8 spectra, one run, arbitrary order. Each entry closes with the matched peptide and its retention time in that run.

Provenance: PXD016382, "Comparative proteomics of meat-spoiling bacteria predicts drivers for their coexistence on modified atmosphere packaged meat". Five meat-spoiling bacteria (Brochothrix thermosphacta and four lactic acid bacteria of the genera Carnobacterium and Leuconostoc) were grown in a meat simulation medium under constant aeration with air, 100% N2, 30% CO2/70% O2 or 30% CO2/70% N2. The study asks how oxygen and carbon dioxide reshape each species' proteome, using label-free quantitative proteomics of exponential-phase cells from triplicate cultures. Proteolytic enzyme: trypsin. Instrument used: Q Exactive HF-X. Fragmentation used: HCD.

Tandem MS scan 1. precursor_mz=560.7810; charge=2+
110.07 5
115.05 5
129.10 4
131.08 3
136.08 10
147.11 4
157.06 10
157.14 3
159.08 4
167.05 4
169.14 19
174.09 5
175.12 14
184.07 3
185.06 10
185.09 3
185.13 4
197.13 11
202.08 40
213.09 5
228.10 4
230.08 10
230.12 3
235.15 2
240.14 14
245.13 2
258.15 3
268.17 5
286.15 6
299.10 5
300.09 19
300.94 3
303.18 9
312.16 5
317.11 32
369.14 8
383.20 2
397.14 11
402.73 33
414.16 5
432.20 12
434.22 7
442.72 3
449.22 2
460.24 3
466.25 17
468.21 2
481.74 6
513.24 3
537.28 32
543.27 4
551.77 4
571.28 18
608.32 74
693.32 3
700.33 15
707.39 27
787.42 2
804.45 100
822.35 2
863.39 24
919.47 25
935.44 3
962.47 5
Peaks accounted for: 175.12 -> y1 +R | 303.18 -> y2 +Q | 466.25 -> y3 +Y | 537.28 -> y4 +A | 608.32 -> y5 +A | 707.39 -> y6 +V | 804.45 -> y7 +P | 402.73 -> y7++ | 919.47 -> y8 +D | 460.24 -> y8++ | 202.08 -> b2 +SN | 317.11 -> b3 +D | 414.16 -> b4 +P | 513.24 -> b5 +V | 449.22 -> y3-NH3 | 787.42 -> y7-NH3 | 184.07 -> b2-H2O | 185.06 -> b2-NH3 | 299.10 -> b3-H2O | 300.09 -> b3-NH3 | 397.14 -> b4-NH3 | 174.09 -> a2 | 169.14 -> internal-PV-CO | 185.09 -> internal-DP-CO | 197.13 -> internal-PV | 213.09 -> internal-DP | 230.08 -> internal-ND | 268.17 -> internal-PVA | 312.16 -> internal-DPV | 383.20 -> internal-DPVA | 136.08 -> immonium Y
Leading candidate: SNDPVAAYQR (prob. 0.99)
RT: 31.7 min

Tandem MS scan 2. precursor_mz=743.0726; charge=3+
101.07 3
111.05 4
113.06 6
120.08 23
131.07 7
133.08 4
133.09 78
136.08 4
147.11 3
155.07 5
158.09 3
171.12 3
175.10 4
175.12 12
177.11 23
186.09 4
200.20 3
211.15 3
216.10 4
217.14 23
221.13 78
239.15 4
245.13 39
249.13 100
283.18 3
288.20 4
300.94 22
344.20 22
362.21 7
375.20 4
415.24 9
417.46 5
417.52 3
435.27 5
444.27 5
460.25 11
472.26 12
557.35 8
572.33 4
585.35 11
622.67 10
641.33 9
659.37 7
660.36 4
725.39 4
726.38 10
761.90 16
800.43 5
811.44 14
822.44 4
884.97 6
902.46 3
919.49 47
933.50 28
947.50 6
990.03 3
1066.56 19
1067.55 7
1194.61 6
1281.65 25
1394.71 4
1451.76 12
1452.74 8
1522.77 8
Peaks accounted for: 175.12 -> y1 +R | 288.20 -> y2 +L | 435.27 -> y3 +F | 572.33 -> y4 +H | 659.37 -> y5 +S | 822.44 -> y6 +Y | 919.49 -> y7 +P | 460.25 -> y7++ | 1066.56 -> y8 +F | 1194.61 -> y9 +Q | 1281.65 -> y10 +S | 641.33 -> y10++ | 1394.71 -> y11 +I | 1451.76 -> y12 +G | 726.38 -> y12++ | 1522.77 -> y13 +A | 761.90 -> y13++ | 811.44 -> y14++ +V | 884.97 -> y15++ +F | 933.50 -> y16++ +P | 622.67 -> y16+++ | 990.03 -> y17++ +I | 660.36 -> y17+++ | 249.13 -> b2 +TF | 362.21 -> b3 +I | 158.09 -> y1-NH3 | 902.46 -> y7-NH3 | 344.20 -> b3-H2O | 221.13 -> a2 | 171.12 -> internal-VA | 211.15 -> internal-IP | 216.10 -> internal-SQ | 217.14 -> internal-PF-CO | 245.13 -> internal-PF | 375.20 -> internal-FVAG | 415.24 -> internal-PFVA | 472.26 -> internal-PFVAG | 101.07 -> immonium Q | 120.08 -> immonium F | 136.08 -> immonium Y
Leading candidate: TFIPFVAGISQFPYSHFLR (prob. 0.99)
RT: 65.1 min

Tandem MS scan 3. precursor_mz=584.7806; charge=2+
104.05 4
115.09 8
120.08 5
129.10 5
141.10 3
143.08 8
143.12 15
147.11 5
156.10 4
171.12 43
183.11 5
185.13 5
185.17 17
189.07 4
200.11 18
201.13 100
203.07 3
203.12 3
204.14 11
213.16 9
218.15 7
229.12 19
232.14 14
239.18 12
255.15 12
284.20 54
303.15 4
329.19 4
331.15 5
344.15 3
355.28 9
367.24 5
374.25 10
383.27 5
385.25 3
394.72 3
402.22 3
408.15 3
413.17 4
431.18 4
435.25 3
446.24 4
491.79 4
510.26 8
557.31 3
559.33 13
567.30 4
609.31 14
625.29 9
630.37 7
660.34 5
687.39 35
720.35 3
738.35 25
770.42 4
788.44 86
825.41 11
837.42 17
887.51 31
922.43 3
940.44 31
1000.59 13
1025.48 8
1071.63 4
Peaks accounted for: 147.11 -> y1 +K | 218.15 -> y2 +A | 510.26 -> y4 +YE | 625.29 -> y5 +D | 825.41 -> y7 +SI | 940.44 -> y8 +D | 229.12 -> b2 +DI | 344.15 -> b3 +D | 431.18 -> b4 +S | 129.10 -> y1-H2O | 329.19 -> y3-H2O | 922.43 -> y8-H2O | 413.17 -> b4-H2O | 201.13 -> a2 | 408.15 -> internal-DYE
Leading candidate: DIDSIDYEAK (prob. 0.99)
Likely co-fragmented peptide: AAGMVEYVDGR [z=2] - 143.08 -> b2 | 200.11 -> b3 | 232.14 -> y2 | 331.15 -> b4 | 446.24 -> y4 | 609.31 -> y5 | 738.35 -> y6 | 837.42 -> y7 | 1025.48 -> y9
RT: 39.7 min

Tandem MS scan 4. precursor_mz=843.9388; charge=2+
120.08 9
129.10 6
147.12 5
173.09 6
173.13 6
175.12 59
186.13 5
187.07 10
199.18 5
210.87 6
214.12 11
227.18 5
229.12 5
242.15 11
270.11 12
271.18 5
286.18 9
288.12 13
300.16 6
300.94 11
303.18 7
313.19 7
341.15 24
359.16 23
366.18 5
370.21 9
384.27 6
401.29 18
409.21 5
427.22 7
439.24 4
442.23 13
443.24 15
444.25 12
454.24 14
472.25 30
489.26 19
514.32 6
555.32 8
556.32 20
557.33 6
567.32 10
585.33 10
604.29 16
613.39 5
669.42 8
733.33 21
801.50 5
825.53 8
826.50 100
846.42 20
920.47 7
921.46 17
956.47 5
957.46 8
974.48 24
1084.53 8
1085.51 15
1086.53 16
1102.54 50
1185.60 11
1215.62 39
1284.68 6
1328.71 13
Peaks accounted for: 175.12 -> y1 +R | 303.18 -> y2 +Q | 489.26 -> y3 +W | 604.29 -> y4 +D | 733.33 -> y5 +E | 846.42 -> y6 +I | 974.48 -> y7 +Q | 1102.54 -> y8 +Q | 1215.62 -> y9 +I | 1328.71 -> y10 +L | 187.07 -> b2 +GE | 288.12 -> b3 +T | 359.16 -> b4 +A | 472.25 -> b5 +L | 585.33 -> b6 +I | 956.47 -> y7-H2O | 957.46 -> y7-NH3 | 1084.53 -> y8-H2O | 1085.51 -> y8-NH3 | 270.11 -> b3-H2O | 341.15 -> b4-H2O | 454.24 -> b5-H2O | 567.32 -> b6-H2O | 444.25 -> a5 | 557.33 -> a6 | 173.09 -> internal-TA | 199.18 -> internal-LI-CO | 227.18 -> internal-LI | 242.15 -> internal-IQ | 286.18 -> internal-TAL | 370.21 -> internal-IQQ
Leading candidate: GETALIQQIEDWQR (prob. 0.99)
RT: 57.5 min

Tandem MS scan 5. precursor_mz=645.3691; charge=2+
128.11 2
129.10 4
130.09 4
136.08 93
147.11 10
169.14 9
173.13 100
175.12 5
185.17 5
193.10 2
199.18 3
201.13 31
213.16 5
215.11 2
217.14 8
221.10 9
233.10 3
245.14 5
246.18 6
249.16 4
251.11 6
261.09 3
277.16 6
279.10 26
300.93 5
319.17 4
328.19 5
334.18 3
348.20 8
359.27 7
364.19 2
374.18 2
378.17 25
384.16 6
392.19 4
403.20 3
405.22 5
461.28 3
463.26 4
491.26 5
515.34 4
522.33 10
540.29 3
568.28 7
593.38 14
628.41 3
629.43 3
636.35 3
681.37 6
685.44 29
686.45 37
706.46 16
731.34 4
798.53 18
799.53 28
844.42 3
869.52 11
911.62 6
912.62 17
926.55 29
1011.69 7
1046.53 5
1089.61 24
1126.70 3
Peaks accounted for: 147.11 -> y1 +K | 246.18 -> y2 +V | 359.27 -> y3 +L | 522.33 -> y4 +Y | 593.38 -> y5 +A | 706.46 -> y6 +L | 869.52 -> y7 +Y | 926.55 -> y8 +G | 1089.61 -> y9 +Y | 201.13 -> b2 +SL | 364.19 -> b3 +Y | 129.10 -> y1-H2O | 130.09 -> y1-NH3 | 403.20 -> b4-H2O | 173.13 -> a2 | 185.17 -> internal-LV-CO | 193.10 -> internal-YG-CO | 213.16 -> internal-LV | 221.10 -> internal-YG | 249.16 -> internal-LY-CO | 277.16 -> internal-LY | 334.18 -> internal-LYG | 348.20 -> internal-YLA | 384.16 -> internal-YGY | 405.22 -> internal-GYLA | 461.28 -> internal-LAYL | 136.08 -> immonium Y
Leading candidate: SLYGYLAYLVK (prob. 0.99)
Likely co-fragmented peptide: YDVLIGINLLR [z=2] - 175.12 -> y1 | 279.10 -> b2 | 378.17 -> b3 | 491.26 -> b4 | 515.34 -> y4 | 685.44 -> y6 | 798.53 -> y7 | 911.62 -> y8
RT: 62.6 min

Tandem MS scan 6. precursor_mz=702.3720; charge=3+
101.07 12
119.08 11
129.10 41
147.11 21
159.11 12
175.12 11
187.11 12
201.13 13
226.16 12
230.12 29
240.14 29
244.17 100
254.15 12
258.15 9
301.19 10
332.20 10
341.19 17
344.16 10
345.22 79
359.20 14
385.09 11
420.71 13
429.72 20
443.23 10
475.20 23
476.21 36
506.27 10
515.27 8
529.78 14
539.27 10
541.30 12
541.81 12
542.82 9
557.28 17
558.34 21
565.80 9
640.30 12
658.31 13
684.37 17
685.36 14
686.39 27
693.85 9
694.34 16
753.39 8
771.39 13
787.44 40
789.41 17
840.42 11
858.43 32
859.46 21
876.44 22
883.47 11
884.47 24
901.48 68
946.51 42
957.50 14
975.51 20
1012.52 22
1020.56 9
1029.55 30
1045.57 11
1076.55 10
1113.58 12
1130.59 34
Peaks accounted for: 147.11 -> y1 +K | 244.17 -> y2 +P | 345.22 -> y3 +T | 558.34 -> y5 +NV | 686.39 -> y6 +Q | 787.44 -> y7 +T | 901.48 -> y8 +N | 1029.55 -> y9 +Q | 515.27 -> y9++ | 1130.59 -> y10 +T | 565.80 -> y10++ | 258.15 -> b2 +EK | 359.20 -> b3 +T | 789.41 -> b7 | 876.44 -> b8 +S | 975.51 -> b9 +V | 1076.55 -> b10 +T | 129.10 -> y1-H2O | 226.16 -> y2-H2O | 541.30 -> y5-NH3 | 883.47 -> y8-H2O | 884.47 -> y8-NH3 | 1012.52 -> y9-NH3 | 506.27 -> y9-H2O++ | 1113.58 -> y10-NH3 | 240.14 -> b2-H2O | 341.19 -> b3-H2O | 658.31 -> b6-H2O | 771.39 -> b7-H2O | 858.43 -> b8-H2O | 429.72 -> b8-H2O++ | 957.50 -> b9-H2O | 529.78 -> b10-H2O++ | 159.11 -> internal-SV-CO | 187.11 -> internal-SV | 201.13 -> internal-LS | 230.12 -> internal-TQ | 344.16 -> internal-TQN | 443.23 -> internal-VTQN | 101.07 -> immonium Q
Leading candidate: EKTDTTLSVTQNTQNVTPK (prob. 0.99)
RT: 35.0 min

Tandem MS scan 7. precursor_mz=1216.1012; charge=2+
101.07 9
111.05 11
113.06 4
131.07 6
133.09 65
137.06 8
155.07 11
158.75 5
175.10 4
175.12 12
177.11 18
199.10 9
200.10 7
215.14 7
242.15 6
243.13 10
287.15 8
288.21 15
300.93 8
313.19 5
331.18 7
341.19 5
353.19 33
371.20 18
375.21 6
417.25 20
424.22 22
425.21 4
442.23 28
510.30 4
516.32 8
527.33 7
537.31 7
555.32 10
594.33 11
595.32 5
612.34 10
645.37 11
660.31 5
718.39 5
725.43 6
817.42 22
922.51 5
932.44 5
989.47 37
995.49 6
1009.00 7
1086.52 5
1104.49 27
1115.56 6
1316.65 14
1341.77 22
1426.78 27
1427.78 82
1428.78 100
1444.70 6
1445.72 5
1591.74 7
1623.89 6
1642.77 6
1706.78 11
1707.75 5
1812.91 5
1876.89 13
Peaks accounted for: 175.12 -> y1 +R | 288.21 -> y2 +L | 417.25 -> y3 +E | 516.32 -> y4 +V | 645.37 -> y5 +E | 817.42 -> y7 +GD | 932.44 -> y8 +D | 989.47 -> y9 +G | 1104.49 -> y10 +D | 1316.65 -> y12 +VL | 1444.70 -> y13 +Q | 1591.74 -> y14 +M(+15.99) | 1706.78 -> y15 +D | 1876.89 -> y17 +GL | 995.49 -> y18++ +L | 371.20 -> b3 +ELQ | 442.23 -> b4 +A | 555.32 -> b5 +L | 612.34 -> b6 +G | 725.43 -> b7 +L | 1115.56 -> b10 +DM(+15.99)Q | 1642.77 -> y15-CH4SO | 1086.52 -> y20-NH3++ | 353.19 -> b3-H2O | 424.22 -> b4-H2O | 425.21 -> b4-NH3 | 537.31 -> b5-H2O | 594.33 -> b6-H2O | 595.32 -> b6-NH3 | 215.14 -> a2 | 527.33 -> a5 | 200.10 -> internal-QA | 242.15 -> internal-LQ | 313.19 -> internal-LQA | 101.07 -> immonium Q
Leading candidate: ELQALGLDM(+15.99)QVLDGDGDEVELR (prob. 0.99)
RT: 56.7 min

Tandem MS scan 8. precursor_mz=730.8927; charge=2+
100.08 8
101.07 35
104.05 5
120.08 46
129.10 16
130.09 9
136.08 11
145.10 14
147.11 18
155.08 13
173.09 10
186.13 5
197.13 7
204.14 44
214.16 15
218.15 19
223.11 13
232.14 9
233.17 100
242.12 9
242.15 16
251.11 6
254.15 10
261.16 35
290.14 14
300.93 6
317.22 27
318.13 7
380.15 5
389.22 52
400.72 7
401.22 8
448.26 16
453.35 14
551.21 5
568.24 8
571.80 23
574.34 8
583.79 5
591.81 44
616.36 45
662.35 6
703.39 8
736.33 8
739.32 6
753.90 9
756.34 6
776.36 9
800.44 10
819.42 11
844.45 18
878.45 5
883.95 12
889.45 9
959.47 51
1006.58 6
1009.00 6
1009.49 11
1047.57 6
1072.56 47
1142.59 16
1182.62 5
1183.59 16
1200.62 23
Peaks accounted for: 147.11 -> y1 +K | 204.14 -> y2 +G | 317.22 -> y3 +L | 448.26 -> y4 +M | 616.36 -> y6 +PA | 844.45 -> y8 +NN | 959.47 -> y9 +D | 1072.56 -> y10 +I | 1200.62 -> y11 +Q | 261.16 -> b2 +FI | 389.22 -> b3 +Q | 129.10 -> y1-H2O | 130.09 -> y1-NH3 | 186.13 -> y2-H2O | 1182.62 -> y11-H2O | 1183.59 -> y11-NH3 | 591.81 -> y11-H2O++ | 233.17 -> a2 | 214.16 -> internal-IQ-CO | 242.15 -> internal-IQ | 101.07 -> immonium Q | 104.05 -> immonium M | 120.08 -> immonium F
Leading candidate: FIQIDNNPAMLGK (prob. 0.99)
RT: 49.6 min